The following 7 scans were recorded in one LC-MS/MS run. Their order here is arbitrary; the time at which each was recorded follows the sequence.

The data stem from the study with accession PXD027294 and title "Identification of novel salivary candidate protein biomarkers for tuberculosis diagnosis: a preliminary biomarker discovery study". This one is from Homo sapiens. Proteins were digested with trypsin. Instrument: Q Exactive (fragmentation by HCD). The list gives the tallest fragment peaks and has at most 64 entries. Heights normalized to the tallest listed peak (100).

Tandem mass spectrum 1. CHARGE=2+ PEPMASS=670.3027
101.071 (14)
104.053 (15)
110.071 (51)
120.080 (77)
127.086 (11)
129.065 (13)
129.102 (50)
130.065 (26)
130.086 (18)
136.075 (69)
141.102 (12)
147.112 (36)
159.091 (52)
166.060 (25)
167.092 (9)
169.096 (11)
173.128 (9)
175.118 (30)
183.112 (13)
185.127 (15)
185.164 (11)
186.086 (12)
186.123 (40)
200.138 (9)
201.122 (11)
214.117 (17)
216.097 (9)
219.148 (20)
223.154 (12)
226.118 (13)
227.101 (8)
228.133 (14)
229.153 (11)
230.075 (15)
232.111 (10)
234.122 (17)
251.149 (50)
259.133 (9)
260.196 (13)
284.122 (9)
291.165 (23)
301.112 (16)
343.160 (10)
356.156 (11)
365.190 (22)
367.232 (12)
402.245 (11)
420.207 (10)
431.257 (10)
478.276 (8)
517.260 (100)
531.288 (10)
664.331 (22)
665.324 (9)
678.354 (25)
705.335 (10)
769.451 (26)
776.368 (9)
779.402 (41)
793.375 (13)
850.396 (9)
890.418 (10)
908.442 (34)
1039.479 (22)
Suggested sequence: AGGDMETFENIR
ID confidence: 99%
What each peak is: 175.118 = y1 | 402.245 = y3 | 531.288 = y4 | 678.354 = y5 | 779.402 = y6 | 908.442 = y7 | 1039.479 = y8 | 129.065 = b2 | 186.086 = b3 | 301.112 = b4 | 101.071 = a2 | 230.075 = internal-GGD | 104.053 = imm. M | 120.080 = imm. F
RT (min): 42.9

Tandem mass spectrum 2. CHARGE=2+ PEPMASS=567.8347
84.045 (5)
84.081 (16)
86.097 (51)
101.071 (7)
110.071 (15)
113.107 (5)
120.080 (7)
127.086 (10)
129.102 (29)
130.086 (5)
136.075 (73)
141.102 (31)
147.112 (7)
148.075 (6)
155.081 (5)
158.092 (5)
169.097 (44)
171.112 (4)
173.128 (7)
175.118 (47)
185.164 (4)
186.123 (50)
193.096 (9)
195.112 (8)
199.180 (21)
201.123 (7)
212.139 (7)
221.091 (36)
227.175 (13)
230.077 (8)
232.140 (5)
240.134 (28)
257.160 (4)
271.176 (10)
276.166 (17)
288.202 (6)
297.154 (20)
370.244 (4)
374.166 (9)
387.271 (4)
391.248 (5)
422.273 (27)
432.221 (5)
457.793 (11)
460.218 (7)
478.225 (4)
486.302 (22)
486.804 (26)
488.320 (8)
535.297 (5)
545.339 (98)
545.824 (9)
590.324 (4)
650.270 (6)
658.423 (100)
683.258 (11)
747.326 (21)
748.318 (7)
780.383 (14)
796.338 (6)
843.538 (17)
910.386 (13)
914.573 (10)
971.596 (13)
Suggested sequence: YGAK[+57.0215]LGTVIR
ID confidence: 90%
What each peak is: 175.118 = y1 | 288.202 = y2 | 387.271 = y3 | 488.320 = y4 | 545.339 = y5 | 658.423 = y6 | 843.538 = y7 | 422.273 = y7++ | 914.573 = y8 | 457.793 = y8++ | 971.596 = y9 | 486.302 = y9++ | 221.091 = b2 | 590.324 = b5 | 158.092 = y1-NH3 | 271.176 = y2-NH3 | 370.244 = y3-NH3 | 460.218 = b4-NH3 | 193.096 = a2 | 171.112 = internal-LG | 173.128 = internal-TV-CO | 201.123 = internal-TV | 257.160 = internal-AK[+57.0215] | 86.097 = imm. L/I | 136.075 = imm. Y | 486.804 = y9++ iso1
RT (min): 26.3

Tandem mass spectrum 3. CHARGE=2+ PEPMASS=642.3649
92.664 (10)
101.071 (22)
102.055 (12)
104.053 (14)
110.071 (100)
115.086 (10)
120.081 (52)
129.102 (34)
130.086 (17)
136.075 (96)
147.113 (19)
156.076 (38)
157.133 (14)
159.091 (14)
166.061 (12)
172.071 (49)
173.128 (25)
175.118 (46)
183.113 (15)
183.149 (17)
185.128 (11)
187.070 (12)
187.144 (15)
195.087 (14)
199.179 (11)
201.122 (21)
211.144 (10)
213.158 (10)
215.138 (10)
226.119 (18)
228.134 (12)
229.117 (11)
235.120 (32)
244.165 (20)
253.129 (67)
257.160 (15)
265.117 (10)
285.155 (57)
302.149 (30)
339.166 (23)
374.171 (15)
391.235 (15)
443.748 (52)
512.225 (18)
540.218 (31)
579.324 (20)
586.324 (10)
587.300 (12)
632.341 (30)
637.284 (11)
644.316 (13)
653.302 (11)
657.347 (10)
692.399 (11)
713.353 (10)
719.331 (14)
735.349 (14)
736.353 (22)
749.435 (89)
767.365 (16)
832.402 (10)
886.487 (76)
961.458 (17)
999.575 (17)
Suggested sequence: NGLIHGIASFVR
ID confidence: 99%
What each peak is: 175.118 = y1 | 579.324 = y5 | 749.435 = y7 | 886.487 = y8 | 443.748 = y8++ | 999.575 = y9 | 172.071 = b2 | 285.155 = b3 | 257.160 = a3 | 110.071 = imm. H | 120.081 = imm. F
RT (min): 55.7

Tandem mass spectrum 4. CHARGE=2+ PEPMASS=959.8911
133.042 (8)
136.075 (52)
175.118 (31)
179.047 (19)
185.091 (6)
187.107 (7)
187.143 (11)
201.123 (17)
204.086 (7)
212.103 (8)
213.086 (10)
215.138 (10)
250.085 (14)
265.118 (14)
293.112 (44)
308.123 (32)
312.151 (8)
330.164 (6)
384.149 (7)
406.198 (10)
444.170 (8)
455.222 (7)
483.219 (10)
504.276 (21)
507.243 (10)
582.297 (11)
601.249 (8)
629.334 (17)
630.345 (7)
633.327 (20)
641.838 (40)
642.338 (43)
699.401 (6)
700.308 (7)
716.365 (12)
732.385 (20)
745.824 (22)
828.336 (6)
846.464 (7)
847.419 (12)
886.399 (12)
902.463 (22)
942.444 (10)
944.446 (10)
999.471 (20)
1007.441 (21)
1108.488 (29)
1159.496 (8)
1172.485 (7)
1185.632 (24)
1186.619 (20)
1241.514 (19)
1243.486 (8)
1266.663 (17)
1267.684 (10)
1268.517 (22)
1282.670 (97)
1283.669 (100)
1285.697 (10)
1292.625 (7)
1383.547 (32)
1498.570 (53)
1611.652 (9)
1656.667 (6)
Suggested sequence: SGYLDDC[+57.0215]TC[+57.0215]DVETIDR
ID confidence: 99%
What each peak is: 175.118 = y1 | 504.276 = y4 | 732.385 = y6 | 847.419 = y7 | 1007.441 = y8 | 1108.488 = y9 | 1268.517 = y10 | 1383.547 = y11 | 1498.570 = y12 | 1611.652 = y13 | 308.123 = b3 | 330.164 = internal-VET | 133.042 = imm. C(cam) | 136.075 = imm. Y
RT (min): 48.2

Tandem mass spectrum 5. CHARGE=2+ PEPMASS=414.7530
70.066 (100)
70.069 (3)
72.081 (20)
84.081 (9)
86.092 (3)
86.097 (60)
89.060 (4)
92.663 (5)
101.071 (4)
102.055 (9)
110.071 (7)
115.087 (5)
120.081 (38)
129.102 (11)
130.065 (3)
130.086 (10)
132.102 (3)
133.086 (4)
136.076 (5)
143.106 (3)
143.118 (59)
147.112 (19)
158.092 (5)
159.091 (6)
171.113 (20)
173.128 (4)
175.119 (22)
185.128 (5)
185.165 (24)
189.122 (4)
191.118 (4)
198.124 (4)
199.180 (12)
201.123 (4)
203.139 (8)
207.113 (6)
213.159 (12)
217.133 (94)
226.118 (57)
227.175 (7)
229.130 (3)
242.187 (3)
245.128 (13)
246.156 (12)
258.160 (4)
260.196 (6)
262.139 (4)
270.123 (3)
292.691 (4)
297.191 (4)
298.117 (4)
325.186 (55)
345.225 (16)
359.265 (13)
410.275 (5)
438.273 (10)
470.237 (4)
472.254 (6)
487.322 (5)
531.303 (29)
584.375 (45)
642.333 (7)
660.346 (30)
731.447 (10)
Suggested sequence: PFPQVIK
ID confidence: 99%
What each peak is: 147.112 = y1 | 260.196 = y2 | 359.265 = y3 | 487.322 = y4 | 584.375 = y5 | 292.691 = y5++ | 731.447 = y6 | 245.128 = b2 | 470.237 = b4 | 129.102 = y1-H2O | 130.086 = y1-NH3 | 242.187 = y2-H2O | 217.133 = a2 | 185.165 = internal-VI-CO | 198.124 = internal-PQ-CO | 213.159 = internal-VI | 226.118 = internal-PQ | 325.186 = internal-PQV | 438.273 = internal-PQVI | 472.254 = internal-FPQV | 70.066 = imm. P | 72.081 = imm. V | 84.081 = imm. K-NH3 | 86.097 = imm. L/I | 101.071 = imm. Q | 120.081 = imm. F
RT (min): 38.1

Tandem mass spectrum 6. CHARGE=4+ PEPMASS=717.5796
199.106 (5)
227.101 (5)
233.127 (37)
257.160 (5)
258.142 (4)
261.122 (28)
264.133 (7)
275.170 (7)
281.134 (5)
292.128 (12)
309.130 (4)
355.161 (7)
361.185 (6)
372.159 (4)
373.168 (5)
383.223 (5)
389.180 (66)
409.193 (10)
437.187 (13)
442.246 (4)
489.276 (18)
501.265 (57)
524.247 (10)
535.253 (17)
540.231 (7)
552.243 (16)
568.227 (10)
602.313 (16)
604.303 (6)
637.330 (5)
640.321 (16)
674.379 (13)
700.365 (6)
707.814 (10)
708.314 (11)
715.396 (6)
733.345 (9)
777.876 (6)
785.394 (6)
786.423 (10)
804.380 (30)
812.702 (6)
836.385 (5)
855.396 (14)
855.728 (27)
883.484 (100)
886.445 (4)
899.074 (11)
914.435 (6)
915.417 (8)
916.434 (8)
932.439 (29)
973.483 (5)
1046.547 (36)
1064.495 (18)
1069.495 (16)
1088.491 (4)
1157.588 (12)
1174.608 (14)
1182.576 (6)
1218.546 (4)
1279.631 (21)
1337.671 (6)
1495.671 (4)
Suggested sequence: TAMGAGGGHPEAFESSTPLHQAEDSQVR
ID confidence: 99%
What each peak is: 489.276 = y4 | 604.303 = y5 | 733.345 = y6 | 804.380 = y7 | 932.439 = y8 | 1069.495 = y9 | 535.253 = y9++ | 1182.576 = y10 | 1279.631 = y11 | 640.321 = y11++ | 777.876 = y14++ | 1064.495 = y19++ | 1218.546 = y23++ | 812.702 = y23+++ | 836.385 = y24+++ | 855.396 = y25+++ | 899.074 = y26+++ | 257.160 = y2-NH3 | 914.435 = y8-H2O | 915.417 = y8-NH3 | 309.130 = internal-GGGH | 373.168 = internal-SSTP | 855.728 = y25+++ iso1
RT (min): 39.3

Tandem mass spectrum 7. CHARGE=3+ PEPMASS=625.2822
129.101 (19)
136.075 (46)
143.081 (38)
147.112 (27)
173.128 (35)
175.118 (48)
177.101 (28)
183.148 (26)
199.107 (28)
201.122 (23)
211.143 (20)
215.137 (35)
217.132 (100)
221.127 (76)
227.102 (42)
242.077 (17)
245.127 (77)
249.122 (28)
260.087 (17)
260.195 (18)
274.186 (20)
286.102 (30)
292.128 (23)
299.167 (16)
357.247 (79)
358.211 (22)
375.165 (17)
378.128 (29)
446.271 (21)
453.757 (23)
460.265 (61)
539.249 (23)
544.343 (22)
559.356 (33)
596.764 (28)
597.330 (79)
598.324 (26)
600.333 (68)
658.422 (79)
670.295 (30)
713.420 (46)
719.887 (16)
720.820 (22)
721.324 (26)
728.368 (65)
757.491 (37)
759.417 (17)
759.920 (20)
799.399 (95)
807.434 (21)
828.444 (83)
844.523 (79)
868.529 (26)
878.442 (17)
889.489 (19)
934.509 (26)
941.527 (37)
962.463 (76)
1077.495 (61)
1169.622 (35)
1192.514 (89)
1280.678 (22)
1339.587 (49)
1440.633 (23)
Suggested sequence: AASGFTFDDYAMHWVR
ID confidence: 99%
What each peak is: 175.118 = y1 | 274.186 = y2 | 460.265 = y3 | 597.330 = y4 | 299.167 = y4++ | 728.368 = y5 | 799.399 = y6 | 962.463 = y7 | 1077.495 = y8 | 539.249 = y8++ | 1192.514 = y9 | 596.764 = y9++ | 1339.587 = y10 | 670.295 = y10++ | 1440.633 = y11 | 720.820 = y11++ | 143.081 = b2 | 292.128 = internal-SGF | 378.128 = internal-FDD | 136.075 = imm. Y | 721.324 = y11++ iso1
RT (min): 69.3